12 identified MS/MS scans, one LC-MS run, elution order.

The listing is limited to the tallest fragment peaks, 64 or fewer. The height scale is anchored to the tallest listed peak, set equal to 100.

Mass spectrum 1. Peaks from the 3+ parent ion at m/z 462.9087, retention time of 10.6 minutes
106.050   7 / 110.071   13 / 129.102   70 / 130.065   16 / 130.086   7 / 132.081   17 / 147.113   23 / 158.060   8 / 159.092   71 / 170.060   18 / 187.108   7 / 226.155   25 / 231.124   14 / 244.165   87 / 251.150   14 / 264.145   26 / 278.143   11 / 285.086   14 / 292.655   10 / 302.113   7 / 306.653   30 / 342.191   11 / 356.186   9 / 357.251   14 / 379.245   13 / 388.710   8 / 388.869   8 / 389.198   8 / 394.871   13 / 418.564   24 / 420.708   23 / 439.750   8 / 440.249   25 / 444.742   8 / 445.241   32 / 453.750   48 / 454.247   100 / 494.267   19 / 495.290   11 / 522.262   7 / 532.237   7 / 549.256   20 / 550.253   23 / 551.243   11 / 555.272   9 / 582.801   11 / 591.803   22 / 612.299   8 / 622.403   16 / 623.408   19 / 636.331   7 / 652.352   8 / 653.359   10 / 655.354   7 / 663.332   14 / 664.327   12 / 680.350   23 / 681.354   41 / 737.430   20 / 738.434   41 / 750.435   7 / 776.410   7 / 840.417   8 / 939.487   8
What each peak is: 106.050: y1; 555.272: b4; 278.143: b4 2+; 612.299: b5; 306.653: b5 2+; 356.186: b6 2+; 840.417: b7; 420.708: b7 2+; 939.487: b8; 591.803: b10 2+; 187.108: y2-H2O; 582.801: b10-H2O 2+; 110.071: H immonium
Candidates: {"FRNHGVEVKDVS": "strong, 90%"}

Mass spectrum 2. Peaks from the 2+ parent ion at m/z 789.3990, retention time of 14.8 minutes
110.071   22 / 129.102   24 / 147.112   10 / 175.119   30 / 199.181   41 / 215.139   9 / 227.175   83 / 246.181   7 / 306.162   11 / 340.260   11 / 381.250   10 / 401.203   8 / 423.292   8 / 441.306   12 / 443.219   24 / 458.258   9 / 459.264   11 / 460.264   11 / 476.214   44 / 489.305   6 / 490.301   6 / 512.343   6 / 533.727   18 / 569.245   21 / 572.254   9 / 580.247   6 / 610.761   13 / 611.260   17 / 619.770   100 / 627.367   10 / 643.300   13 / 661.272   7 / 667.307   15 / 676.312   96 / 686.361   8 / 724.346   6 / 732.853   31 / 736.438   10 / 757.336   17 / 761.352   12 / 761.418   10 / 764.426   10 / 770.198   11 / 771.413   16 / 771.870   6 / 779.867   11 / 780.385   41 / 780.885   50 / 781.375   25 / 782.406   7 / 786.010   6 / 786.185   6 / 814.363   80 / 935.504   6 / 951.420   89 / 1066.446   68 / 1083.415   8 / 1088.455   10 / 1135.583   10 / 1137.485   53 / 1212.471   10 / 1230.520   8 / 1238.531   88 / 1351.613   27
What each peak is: 175.119: y1; 306.162: y2; 443.219: y3; 572.254: y4; 643.300: y5; 757.336: y6; 814.363: y7; 951.420: y8; 476.214: y8 2+; 1066.446: y9; 533.727: y9 2+; 1137.485: y10; 569.245: y10 2+; 1238.531: y11; 619.770: y11 2+; 1351.613: y12; 676.312: y12 2+; 732.853: y13 2+; 227.175: b2; 340.260: b3; 441.306: b4; 512.343: b5; 627.367: b6; 764.426: b7; 935.504: b9; 1135.583: b11; 610.761: y11-H2O 2+; 611.260: y11-NH3 2+; 667.307: y12-H2O 2+; 724.346: y13-NH3 2+; 423.292: b4-H2O; 199.181: a2; 736.438: a7; 780.385: prec-H2O 2+; 780.885: prec-NH3 2+; 215.139: int IT; 401.203: int ITAD; 110.071: H immonium
Candidates: {"LLITADHGNAEHMR": "very strong, 99%"}

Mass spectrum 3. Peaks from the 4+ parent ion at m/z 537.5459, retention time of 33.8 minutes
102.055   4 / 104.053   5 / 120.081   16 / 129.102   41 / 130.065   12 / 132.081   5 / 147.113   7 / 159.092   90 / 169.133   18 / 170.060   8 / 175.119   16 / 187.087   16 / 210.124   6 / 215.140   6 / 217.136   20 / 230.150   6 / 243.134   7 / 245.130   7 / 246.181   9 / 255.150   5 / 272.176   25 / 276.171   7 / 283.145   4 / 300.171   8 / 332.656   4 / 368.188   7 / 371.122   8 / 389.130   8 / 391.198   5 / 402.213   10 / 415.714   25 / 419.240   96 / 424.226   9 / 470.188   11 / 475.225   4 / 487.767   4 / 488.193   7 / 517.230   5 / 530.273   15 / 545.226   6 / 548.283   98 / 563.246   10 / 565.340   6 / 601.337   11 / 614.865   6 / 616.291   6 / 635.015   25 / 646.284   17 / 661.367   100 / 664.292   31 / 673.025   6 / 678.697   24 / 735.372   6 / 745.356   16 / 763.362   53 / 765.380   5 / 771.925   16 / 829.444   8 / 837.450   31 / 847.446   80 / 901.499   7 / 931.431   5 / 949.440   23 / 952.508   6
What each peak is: 147.113: y1; 246.181: y2; 565.340: y9 2+; 614.865: y10 2+; 771.925: y13 2+; 837.450: y14 2+; 901.499: y15 2+; 601.337: y15 3+; 635.015: y16 3+; 678.697: y17 3+; 245.130: b2; 829.444: b14 2+; 129.102: y1-H2O; 217.136: a2; 102.055: E immonium; 104.053: M immonium
Candidates: {"IMTKMGEQVLKRLEDEVK": "very strong, 99%"}

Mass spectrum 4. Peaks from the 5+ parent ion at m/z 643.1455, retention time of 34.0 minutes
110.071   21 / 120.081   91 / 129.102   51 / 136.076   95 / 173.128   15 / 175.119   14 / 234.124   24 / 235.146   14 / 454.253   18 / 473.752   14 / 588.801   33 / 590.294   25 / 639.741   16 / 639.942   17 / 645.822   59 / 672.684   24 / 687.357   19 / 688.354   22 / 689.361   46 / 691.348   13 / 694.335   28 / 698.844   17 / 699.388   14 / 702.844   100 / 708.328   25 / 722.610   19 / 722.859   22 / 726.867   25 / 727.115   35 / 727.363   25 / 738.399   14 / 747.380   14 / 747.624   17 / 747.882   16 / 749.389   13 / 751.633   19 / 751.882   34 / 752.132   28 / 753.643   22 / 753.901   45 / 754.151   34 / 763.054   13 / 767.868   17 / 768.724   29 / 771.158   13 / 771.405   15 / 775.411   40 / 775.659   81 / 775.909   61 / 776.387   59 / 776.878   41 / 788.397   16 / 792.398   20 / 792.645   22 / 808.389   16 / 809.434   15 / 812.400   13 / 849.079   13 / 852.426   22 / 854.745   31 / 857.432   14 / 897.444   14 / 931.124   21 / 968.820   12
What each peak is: 175.119: y1; 454.253: y4; 738.399: y7; 809.434: y8; 473.752: y9 2+; 688.354: y13 2+; 699.388: y19 3+; 691.348: b11 2+; 747.882: b12 2+; 792.398: y8-NH3; 173.128: a2; 639.741: prec-NH3 5+; 110.071: H immonium; 639.942: prec-NH3 5+ isotope
Candidates: {"LSWTREEVDHKLKTIMANIHANAVAHAR": "strong, 90%"}

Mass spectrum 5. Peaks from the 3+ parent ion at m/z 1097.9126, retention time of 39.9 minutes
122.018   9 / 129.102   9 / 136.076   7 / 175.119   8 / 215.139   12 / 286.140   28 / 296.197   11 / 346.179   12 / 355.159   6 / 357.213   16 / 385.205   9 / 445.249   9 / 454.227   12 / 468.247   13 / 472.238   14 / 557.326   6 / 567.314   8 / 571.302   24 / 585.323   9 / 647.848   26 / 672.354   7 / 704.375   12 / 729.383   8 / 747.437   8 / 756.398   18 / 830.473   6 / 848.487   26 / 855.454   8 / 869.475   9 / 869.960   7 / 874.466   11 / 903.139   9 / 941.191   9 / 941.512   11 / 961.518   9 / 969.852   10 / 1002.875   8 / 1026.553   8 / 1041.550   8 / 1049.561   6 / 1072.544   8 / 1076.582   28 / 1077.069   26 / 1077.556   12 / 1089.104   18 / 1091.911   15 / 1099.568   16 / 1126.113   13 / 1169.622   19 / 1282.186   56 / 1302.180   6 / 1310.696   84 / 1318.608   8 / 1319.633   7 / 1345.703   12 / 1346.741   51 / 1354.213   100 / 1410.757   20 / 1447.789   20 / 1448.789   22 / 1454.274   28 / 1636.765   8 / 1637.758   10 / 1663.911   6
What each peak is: 175.119: y1; 756.398: y6; 869.475: y7; 647.848: y11 2+; 961.518: y17 2+; 1076.582: y19 2+; 1126.113: y20 2+; 1169.622: y21 2+; 1282.186: y23 2+; 1310.696: y24 2+; 1354.213: y25 2+; 1410.757: y26 2+; 1454.274: y27 2+; 286.140: b3; 385.205: b4; 472.238: b5; 585.323: b6; 672.354: b7; 729.383: b8; 1302.180: y24-NH3 2+; 454.227: b5-H2O; 567.314: b6-H2O; 1345.703: b27-H2O 2+; 357.213: a4; 557.326: a6; 1091.911: prec-H2O 3+; 215.139: int IT; 136.076: Y immonium
Candidates: {"LGDVSLSGPQSVTEALSEKVPGDRITAVFYR": "strong, 90%"}

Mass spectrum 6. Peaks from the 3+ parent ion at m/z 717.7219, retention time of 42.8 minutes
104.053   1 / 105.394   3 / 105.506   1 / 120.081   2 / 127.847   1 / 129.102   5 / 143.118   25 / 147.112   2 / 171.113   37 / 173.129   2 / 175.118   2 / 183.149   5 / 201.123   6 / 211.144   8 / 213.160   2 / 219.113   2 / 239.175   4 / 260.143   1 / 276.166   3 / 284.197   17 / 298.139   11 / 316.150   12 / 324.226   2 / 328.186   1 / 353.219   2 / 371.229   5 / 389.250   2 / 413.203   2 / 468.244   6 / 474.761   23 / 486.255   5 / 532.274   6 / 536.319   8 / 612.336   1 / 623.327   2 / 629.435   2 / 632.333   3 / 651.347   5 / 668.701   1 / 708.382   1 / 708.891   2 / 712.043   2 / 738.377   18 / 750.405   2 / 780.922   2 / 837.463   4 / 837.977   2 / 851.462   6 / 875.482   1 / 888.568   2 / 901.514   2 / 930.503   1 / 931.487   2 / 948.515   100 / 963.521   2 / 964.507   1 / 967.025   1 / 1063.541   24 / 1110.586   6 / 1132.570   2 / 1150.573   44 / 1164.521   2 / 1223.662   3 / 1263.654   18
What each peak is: 147.112: y1; 629.435: y5; 888.568: y7; 780.922: y13 2+; 837.463: y14 2+; 901.514: y15 2+; 967.025: y16 2+; 668.701: y17 3+; 219.113: b2; 1164.521: b10; 129.102: y1-H2O; 712.043: prec-NH3 3+; 104.053: M immonium; 120.081: F immonium
Candidates: {"FAMKLDDLDDVMKILQKK": "strong, 90%"}
Looks chimeric with: AVLSDPISDFLTR [z=2] - 171.113: b2; 175.118: y1; 276.166: y2; 284.197: b3; 371.229: b4; 389.250: y3; 486.255: b5; 536.319: y4; 651.347: y5; 738.377: y6; 851.462: y7; 948.515: y8; 1063.541: y9; 1150.573: y10; 1263.654: y11

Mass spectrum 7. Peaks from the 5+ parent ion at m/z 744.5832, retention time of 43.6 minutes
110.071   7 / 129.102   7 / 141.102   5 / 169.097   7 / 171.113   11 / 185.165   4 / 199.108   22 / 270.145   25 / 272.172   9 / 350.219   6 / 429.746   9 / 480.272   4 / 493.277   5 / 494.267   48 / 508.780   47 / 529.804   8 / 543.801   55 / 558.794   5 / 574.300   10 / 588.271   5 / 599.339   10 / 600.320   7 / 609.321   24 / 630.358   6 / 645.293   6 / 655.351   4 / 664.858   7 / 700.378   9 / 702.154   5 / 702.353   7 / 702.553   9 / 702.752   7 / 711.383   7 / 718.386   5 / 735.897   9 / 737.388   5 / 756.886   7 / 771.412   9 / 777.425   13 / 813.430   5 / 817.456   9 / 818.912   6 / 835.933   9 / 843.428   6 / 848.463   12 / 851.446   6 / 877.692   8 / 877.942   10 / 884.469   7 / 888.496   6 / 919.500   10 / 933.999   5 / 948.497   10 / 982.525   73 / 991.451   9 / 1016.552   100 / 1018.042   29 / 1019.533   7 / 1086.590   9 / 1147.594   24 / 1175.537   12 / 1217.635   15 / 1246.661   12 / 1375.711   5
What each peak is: 272.172: y2; 599.339: y11 2+; 664.858: y12 2+; 700.378: y13 2+; 735.897: y14 2+; 771.412: y15 2+; 835.933: y16 2+; 600.320: y17 3+; 737.388: y20 3+; 813.430: y22 3+; 702.154: y31 5+; 350.219: b3; 185.165: a2; 110.071: H immonium; 702.353: y31 5+ isotope; 702.553: y31 5+ 2nd isotope; 702.752: y31 5+ 3rd isotope
Candidates: {"IVHVSMEDKELIDYFTKEAAAMGGNTVVIREPR": "strong, 90%"}
Looks chimeric with: TPAPVAALHEVMPAAFNELVR [z=3] - 199.108: b2; 270.145: b3; 630.358: y5; 777.425: y6; 848.463: y7; 919.500: y8; 1016.552: y9; 1086.590: b11; 1147.594: y10; 1217.635: b12; 1246.661: y11; 1375.711: y12

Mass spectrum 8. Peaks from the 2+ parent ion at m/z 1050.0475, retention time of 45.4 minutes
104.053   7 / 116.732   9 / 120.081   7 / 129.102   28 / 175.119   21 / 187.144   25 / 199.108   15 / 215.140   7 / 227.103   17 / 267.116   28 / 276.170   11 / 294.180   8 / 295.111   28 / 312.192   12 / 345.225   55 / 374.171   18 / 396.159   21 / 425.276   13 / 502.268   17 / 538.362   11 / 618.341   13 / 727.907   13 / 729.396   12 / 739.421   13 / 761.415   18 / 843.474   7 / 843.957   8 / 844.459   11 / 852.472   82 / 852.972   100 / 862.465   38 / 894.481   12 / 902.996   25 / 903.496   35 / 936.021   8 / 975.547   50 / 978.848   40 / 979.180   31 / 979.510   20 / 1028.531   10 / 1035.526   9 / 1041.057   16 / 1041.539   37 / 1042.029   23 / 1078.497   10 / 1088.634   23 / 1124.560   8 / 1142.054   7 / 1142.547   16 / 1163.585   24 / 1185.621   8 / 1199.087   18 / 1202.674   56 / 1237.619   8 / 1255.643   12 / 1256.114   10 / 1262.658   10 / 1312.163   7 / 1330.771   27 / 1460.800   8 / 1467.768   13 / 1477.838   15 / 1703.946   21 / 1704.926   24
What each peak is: 175.119: y1; 345.225: y3; 761.415: y7; 862.465: y8; 975.547: y9; 1088.634: y10; 1202.674: y11; 1330.771: y12; 1477.838: y13; 739.421: y13 2+; 1703.946: y15; 852.472: y15 2+; 902.996: y16 2+; 295.111: b2; 396.159: b3; 1237.619: b10; 844.459: y8-H2O; 1460.800: y13-NH3; 843.957: y15-NH3 2+; 894.481: y16-NH3 2+; 267.116: a2; 1041.539: prec-NH3 2+; 199.108: int TP; 227.103: int PE; 276.170: int FK; 374.171: int PEF; 502.268: int PEFK; 729.396: int PEFKNI; 104.053: M immonium; 120.081: F immonium; 852.972: y15 2+ isotope; 903.496: y16 2+ isotope
Candidates: {"MYTPEFKNILTSTLDGLR": "very strong, 99%"}
Looks chimeric with: TIPTLLIIKDGEIMDTMVGASSKDAIMQR [z=3] - 215.140: b2; 312.192: b3; 618.341: y5; 1035.526: y9; 1163.585: y11; 1262.658: y12

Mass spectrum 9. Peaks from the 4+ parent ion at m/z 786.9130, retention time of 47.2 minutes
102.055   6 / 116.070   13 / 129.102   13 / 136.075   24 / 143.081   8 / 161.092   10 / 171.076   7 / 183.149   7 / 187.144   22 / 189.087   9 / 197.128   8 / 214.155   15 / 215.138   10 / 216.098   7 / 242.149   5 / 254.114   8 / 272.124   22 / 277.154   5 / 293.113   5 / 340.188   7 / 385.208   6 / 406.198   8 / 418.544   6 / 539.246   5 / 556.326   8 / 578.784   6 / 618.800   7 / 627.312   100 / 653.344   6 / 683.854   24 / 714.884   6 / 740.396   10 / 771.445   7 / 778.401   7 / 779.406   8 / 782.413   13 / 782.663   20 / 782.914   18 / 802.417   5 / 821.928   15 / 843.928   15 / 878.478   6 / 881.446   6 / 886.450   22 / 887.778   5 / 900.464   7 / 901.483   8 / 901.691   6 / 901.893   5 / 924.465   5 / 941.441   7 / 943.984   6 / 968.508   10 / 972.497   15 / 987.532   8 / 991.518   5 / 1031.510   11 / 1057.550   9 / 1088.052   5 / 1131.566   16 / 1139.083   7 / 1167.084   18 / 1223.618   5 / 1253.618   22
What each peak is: 556.326: y5; 771.445: y7; 987.532: y9; 714.884: y13 2+; 779.406: y14 2+; 843.928: y15 2+; 900.464: y16 2+; 943.984: y17 2+; 972.497: y18 2+; 1057.550: y20 2+; 1139.083: y21 2+; 802.417: y22 3+; 968.508: y27 3+; 242.149: b2; 740.396: b7; 539.246: b5-NH3; 214.155: a2; 782.413: prec-H2O 4+; 782.663: prec-NH3 4+; 385.208: int EALA; 102.055: E immonium; 136.075: Y immonium; 782.914: prec-NH3 4+ isotope
Candidates: {"QINEALAKYGIGSIEEAEQLCLSKGINPR": "strong, 90%"}

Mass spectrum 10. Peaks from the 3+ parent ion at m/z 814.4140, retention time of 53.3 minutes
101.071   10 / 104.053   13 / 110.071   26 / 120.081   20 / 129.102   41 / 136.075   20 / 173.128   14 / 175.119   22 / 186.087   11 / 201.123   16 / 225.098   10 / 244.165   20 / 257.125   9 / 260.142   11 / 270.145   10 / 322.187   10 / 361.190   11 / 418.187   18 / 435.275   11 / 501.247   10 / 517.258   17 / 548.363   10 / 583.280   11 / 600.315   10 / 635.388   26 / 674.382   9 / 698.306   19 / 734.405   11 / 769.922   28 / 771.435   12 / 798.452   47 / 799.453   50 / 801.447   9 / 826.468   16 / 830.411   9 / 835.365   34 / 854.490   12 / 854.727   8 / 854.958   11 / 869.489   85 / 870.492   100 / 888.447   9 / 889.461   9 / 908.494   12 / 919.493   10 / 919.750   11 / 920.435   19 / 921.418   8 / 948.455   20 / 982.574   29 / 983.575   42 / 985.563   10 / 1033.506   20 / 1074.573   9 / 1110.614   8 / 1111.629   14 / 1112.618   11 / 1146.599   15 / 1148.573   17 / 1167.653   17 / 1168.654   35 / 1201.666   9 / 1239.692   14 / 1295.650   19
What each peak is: 175.119: y1; 583.280: y5; 698.306: y6; 835.365: y7; 418.187: y7 2+; 948.455: y8; 1148.573: y10; 1295.650: y11; 920.435: b8; 1033.506: b9; 517.258: b9 2+; 1146.599: b10; 110.071: H immonium; 120.081: F immonium; 136.075: Y immonium
Candidates: {"DRYSNLGNLLFSLLHDSSYAR": "strong, 90%"}
Looks chimeric with: MKTPITVTVTGAAGQIAYSLLFR [z=3] - 260.142: b2; 322.187: y2; 361.190: b3; 435.275: y3; 635.388: y5; 798.452: y6; 869.489: y7; 982.574: y8; 1167.653: y10

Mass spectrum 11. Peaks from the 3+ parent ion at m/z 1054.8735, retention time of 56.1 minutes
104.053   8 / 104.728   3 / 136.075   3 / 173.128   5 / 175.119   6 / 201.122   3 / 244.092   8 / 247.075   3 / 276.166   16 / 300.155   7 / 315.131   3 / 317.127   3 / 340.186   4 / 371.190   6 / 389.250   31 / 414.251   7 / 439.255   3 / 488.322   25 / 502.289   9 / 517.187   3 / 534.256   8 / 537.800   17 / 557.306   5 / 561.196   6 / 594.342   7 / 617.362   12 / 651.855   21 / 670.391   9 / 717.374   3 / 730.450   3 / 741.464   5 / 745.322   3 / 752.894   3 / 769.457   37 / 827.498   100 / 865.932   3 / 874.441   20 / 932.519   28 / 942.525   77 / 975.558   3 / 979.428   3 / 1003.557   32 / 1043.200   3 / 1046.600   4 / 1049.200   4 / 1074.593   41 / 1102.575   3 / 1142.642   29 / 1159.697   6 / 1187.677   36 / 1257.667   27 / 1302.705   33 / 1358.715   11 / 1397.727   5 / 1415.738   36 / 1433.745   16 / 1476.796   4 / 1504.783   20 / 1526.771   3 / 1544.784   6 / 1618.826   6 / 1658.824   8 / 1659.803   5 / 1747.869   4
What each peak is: 175.119: y1; 276.166: y2; 389.250: y3; 488.322: y4; 617.362: y5; 730.450: y6; 827.498: y7; 414.251: y7 2+; 942.525: y8; 1142.642: y10; 1257.667: y11; 1358.715: y12; 1415.738: y13; 1544.784: y14; 1658.824: y15; 201.122: b2; 557.306: b5; 670.391: b6; 769.457: b7; 932.519: b8; 1003.557: b9; 1074.593: b10; 537.800: b10 2+; 1187.677: b11; 594.342: b11 2+; 1302.705: b12; 651.855: b12 2+; 1433.745: b13; 717.374: b13 2+; 1504.783: b14; 752.894: b14 2+; 1618.826: b15; 1747.869: b16; 874.441: b16 2+; 1397.727: y13-H2O; 1526.771: y14-H2O; 865.932: b16-NH3 2+; 173.128: a2; 741.464: a7; 975.558: a9; 1046.600: a10; 1476.796: a14; 1049.200: prec-NH3 3+; 244.092: int NE; 247.075: int DM; 300.155: int AID; 315.131: int ANE; 317.127: int MAN; 340.186: int PLE; 371.190: int AAID; 439.255: int IDPL; 104.053: M immonium; 136.075: Y immonium
Candidates: {"SLAERIVYAAIDMANEGTDSIDPLEVITR": "very strong, 99%"}

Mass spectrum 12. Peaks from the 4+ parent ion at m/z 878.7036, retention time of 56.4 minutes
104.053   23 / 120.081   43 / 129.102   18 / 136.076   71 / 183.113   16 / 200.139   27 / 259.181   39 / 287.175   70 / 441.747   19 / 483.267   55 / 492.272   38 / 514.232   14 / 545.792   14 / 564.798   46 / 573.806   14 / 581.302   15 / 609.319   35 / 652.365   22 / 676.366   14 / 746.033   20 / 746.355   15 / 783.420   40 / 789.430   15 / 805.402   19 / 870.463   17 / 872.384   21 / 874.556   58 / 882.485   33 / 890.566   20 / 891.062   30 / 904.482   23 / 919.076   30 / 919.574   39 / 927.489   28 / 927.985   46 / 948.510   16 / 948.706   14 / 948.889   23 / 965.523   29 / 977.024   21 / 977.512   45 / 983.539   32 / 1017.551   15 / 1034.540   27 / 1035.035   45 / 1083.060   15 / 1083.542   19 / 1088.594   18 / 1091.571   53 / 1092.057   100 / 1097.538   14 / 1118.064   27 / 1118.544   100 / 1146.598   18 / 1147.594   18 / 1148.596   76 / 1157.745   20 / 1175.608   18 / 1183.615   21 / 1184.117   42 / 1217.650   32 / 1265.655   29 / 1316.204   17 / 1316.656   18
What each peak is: 870.463: y15 2+; 927.489: y16 2+; 977.024: y17 2+; 1034.540: y18 2+; 1091.571: y19 2+; 1183.615: y21 2+; 652.365: b6; 783.420: b7; 882.485: b8; 441.747: b8 2+; 983.539: b9; 492.272: b9 2+; 1146.598: b10; 573.806: b10 2+; 1217.650: b11; 609.319: b11 2+; 129.102: y1-H2O; 200.139: y3-NH3 2+; 1083.060: y19-NH3 2+; 965.523: b9-H2O; 483.267: b9-H2O 2+; 564.798: b10-H2O 2+; 104.053: M immonium; 136.076: Y immonium; 927.985: y16 2+ isotope; 1035.035: y18 2+ isotope; 1147.594: b10 isotope; 1184.117: y21 2+ isotope
Candidates: {"RPLSPTMVTYALNDVNYMLDMADKLTAALRK": "strong, 90%"}

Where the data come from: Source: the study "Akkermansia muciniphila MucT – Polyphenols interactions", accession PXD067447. The sample material stems from Akkermansia muciniphila ATCC BAA-835. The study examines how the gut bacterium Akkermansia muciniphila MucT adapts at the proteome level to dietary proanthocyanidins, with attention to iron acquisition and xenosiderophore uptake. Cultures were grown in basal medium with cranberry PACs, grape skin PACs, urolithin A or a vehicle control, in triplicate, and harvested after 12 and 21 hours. Conditions of this sample: strain: MucT (ATCC BAA-835); material: cells; medium: basal medium; treatment: vehicle control; time: 21 h. Protease used: trypsin. The peptide ions were fragmented by HCD; the mass spectrometer was Orbitrap Exploris 480.